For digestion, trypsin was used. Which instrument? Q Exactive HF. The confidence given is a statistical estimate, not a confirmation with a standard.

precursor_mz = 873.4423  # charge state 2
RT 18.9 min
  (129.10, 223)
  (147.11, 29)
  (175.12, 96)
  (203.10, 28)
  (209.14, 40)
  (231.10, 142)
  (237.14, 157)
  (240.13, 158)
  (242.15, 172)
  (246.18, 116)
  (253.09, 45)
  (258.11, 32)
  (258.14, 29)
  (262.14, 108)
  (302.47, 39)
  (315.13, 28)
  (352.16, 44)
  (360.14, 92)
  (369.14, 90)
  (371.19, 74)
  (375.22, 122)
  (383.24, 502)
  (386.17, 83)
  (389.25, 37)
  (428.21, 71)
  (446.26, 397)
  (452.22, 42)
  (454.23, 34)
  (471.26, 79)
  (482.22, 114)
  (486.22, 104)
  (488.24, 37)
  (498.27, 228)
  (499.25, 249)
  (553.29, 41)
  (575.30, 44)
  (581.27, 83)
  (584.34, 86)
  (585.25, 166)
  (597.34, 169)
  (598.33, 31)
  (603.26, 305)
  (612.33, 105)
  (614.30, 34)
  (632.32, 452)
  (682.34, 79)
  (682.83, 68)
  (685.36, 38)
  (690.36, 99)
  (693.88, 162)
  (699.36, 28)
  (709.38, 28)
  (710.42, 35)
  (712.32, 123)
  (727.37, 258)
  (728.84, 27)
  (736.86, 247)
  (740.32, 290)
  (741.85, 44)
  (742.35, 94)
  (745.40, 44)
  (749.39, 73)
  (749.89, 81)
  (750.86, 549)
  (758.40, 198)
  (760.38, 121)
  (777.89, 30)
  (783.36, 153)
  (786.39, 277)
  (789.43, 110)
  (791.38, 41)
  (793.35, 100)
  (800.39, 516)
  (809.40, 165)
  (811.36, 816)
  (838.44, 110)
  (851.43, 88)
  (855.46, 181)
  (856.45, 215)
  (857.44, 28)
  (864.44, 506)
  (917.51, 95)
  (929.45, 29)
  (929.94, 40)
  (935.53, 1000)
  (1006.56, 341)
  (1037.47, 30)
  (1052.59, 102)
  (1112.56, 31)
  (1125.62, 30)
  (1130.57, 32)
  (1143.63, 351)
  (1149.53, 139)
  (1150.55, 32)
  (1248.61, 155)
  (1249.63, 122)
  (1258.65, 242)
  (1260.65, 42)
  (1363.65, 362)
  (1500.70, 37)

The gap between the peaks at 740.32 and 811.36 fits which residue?
They sit 71.04 apart, and that matches alanine (A) (residue mass 71.04).

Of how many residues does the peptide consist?
Residue count: 15.

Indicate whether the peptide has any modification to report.
No modification to report.

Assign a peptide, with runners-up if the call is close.
TEEKDHAPQIVDHVK
Estimated confidence: firm, 99%

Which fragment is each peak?
y1+ at 147.11, y2+ at 246.18, y3+ at 383.24, y4+ at 498.27, y5+ at 597.34, y6+ at 710.42, y8+ at 935.53, y9+ at 1006.56, y10+ at 1143.63, y11+ at 1258.65, y12++ at 693.88, y13++ at 758.40, b2+ at 231.10, b3+ at 360.14, b4+ at 488.24, b5+ at 603.26, b6+ at 740.32, b7+ at 811.36, b11+ at 1248.61, b12+ at 1363.65, b13+ at 1500.70, b13++ at 750.86, b14++ at 800.39, y1-H2O+ at 129.10, y8-H2O+ at 917.51, y10-H2O+ at 1125.62, y12-NH3++ at 685.36, y13-H2O++ at 749.39, y13-NH3++ at 749.89, b5-H2O+ at 585.25, b7-H2O+ at 793.35, b13-H2O++ at 741.85, b13-NH3++ at 742.35, b14-H2O++ at 791.38, a2+ at 203.10, a6+ at 712.32, a7+ at 783.36, precursor-H2O++ at 864.44, internal-HV-CO at 209.14, internal-HV at 237.14, internal-EK-H2O at 240.13, internal-QI at 242.15, internal-DH at 253.09, internal-EK at 258.14, internal-VDH at 352.16, internal-KDHA at 452.22, internal-PQIVDH at 690.36

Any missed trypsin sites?
Missed after K4; count 1.

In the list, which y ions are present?
y1, y2, y3, y4, y5, y6, y8, y9, y10, y11, y12 and y13.